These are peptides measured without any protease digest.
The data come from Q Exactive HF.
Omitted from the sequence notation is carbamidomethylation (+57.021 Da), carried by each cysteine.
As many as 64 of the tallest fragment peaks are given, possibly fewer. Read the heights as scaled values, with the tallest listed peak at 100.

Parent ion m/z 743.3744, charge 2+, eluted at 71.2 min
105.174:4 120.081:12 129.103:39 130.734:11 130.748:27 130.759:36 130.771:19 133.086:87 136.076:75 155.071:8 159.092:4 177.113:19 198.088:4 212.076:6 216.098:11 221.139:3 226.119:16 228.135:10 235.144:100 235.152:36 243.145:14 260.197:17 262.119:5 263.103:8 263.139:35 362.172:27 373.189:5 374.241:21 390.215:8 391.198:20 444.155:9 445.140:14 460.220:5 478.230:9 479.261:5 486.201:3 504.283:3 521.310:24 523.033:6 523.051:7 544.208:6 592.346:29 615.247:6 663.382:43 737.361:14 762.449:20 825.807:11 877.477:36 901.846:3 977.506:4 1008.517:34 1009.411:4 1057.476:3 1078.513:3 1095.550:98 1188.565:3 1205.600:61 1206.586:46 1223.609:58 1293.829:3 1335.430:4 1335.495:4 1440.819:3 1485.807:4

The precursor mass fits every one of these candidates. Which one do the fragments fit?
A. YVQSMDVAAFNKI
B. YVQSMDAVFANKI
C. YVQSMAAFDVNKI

Choice A, YVQSMDVAAFNKI. The counts of b and y ions that match are 13 for A, 11 for B and 9 for C.

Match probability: 99%
Peak labels: 235.144 a2, 1095.550 y10, 136.076 Y immonium, 1205.600 y11-H2O, 1223.609 y11, 1206.586 y11-NH3, 663.382 y6, 877.477 y8, 263.139 b2, 1008.517 y9, 592.346 y5, 521.310 y4, 374.241 y3, 762.449 y7, 391.198 b3, 260.197 y2, 243.145 int(NK), 120.081 F immonium, 216.098 int(QS), 228.135 int(VQ), 478.230 b4, 390.215 int(FNK), 262.119 int(FN), 460.220 b4-H2O, 373.189 b3-H2O, 198.088 int(QS-H2O), 504.283 y4-NH3